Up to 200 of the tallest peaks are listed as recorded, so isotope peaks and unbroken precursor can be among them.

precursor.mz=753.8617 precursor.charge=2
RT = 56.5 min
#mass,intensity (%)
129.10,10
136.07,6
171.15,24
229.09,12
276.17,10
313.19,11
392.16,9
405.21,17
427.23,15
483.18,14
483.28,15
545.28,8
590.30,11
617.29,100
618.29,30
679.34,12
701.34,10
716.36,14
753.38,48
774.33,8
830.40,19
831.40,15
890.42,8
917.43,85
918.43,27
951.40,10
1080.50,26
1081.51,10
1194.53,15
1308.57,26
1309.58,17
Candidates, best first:
#1 VVNNYSNVPDETR - 0.99
Modifications: none
Formula: C63H99N19O24
Precursor error: -1.5 ppm
Backbone bonds with an ion: 9 of 12
Measured neutral mass: 1505.709 Da
Order not fixed by the main ion series: P9-D10, T12-R13
Explained peaks:
136.07	Imm-Y
171.15	a2+
229.09	NN internal
276.17	y2+
313.19	b3+
392.16	NNY internal
405.21	y3+
427.23	b4+
590.30	b5+
617.29	y5+
618.29	y5+ isotope
716.36	y6+
774.33	b7-NH3+
830.40	y7+
831.40	y7+ isotope
890.42	b8+
917.43	y8+
918.43	y8+ isotope
1080.50	y9+
1081.51	y9+ isotope
1194.53	y10+
1308.57	y11+

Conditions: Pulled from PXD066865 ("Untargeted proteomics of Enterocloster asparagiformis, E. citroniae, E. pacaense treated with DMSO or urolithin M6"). Digestion protease: trypsin. Recorded on Orbitrap Fusion.